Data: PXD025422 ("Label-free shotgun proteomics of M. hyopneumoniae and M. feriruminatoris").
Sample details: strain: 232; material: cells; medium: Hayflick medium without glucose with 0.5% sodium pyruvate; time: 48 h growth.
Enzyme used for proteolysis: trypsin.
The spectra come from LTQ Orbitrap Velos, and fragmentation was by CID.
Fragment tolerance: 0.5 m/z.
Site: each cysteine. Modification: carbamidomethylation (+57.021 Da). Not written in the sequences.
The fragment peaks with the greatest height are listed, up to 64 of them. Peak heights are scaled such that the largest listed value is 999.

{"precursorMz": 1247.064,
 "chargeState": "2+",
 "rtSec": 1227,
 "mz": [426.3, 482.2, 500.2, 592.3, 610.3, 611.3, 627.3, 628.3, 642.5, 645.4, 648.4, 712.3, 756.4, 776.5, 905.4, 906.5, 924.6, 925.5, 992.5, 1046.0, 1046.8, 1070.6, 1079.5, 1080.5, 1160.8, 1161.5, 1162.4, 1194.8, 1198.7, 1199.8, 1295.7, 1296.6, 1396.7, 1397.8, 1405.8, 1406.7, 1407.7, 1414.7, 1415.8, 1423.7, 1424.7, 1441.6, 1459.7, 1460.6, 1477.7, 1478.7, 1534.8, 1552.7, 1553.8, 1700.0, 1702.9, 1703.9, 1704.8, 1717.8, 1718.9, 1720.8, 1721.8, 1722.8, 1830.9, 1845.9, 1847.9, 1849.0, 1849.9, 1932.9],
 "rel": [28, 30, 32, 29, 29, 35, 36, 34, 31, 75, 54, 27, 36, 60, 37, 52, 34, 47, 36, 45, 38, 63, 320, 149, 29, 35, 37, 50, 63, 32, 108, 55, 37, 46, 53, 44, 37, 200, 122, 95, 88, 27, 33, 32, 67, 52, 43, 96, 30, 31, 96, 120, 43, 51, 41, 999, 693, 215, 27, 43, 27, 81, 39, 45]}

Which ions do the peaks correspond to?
[(648.4, "y6+"), (776.5, "y7+ +Q"), (905.4, "y8+ +E"), (992.5, "y9+ +S"), (1079.5, "y10+ +S"), (1295.7, "y12+ +TD"), (1423.7, "y13+ +Q"), (712.3, "y13++"), (1552.7, "y14+ +E"), (1720.8, "y16+ +PA"), (1849.0, "y17+ +K"), (1046.0, "y19++ +NQ"), (645.4, "b6+"), (1070.6, "b10+"), (1198.7, "b11+ +Q"), (1414.7, "b13+ +TD"), (1717.8, "b16+ +SSE"), (1845.9, "b17+ +Q"), (1932.9, "b18+ +S"), (1534.8, "y14-H2O+"), (1702.9, "y16-H2O+"), (1703.9, "y16-NH3+"), (1830.9, "y17-H2O+"), (500.2, "b5-NH3+"), (627.3, "b6-H2O+"), (756.4, "b7-NH3+"), (924.6, "b9-NH3+"), (1396.7, "b13-H2O+"), (1397.8, "b13-NH3+"), (1700.0, "b16-H2O+"), (1080.5, "y10+ M+1"), (1199.8, "b11+ M+1"), (1296.6, "y12+ M+1"), (1415.8, "b13+ M+1"), (1424.7, "y13+ M+1"), (1553.8, "y14+ M+1"), (1704.8, "y16-NH3+ M+1"), (1718.9, "b16+ M+1"), (1721.8, "y16+ M+1"), (1849.9, "y17+ M+1")]

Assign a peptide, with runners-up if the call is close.
ATTENQKPAEQTDSSEQSSTEPK (prob. 0.99)

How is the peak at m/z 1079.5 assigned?
Identity of m/z 1079.5: y10+ - the last 10 residues (SSEQSSTEPK), charge 1+.

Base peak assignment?
The m/z 1720.8 peak is y16+, meaning the last 16 residues (PAEQTDSSEQSSTEPK), charge 1+.

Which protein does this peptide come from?
Surface lipoprotein (p65, Q5ZZN0, Mesomycoplasma hyopneumoniae), residues 603 to 625.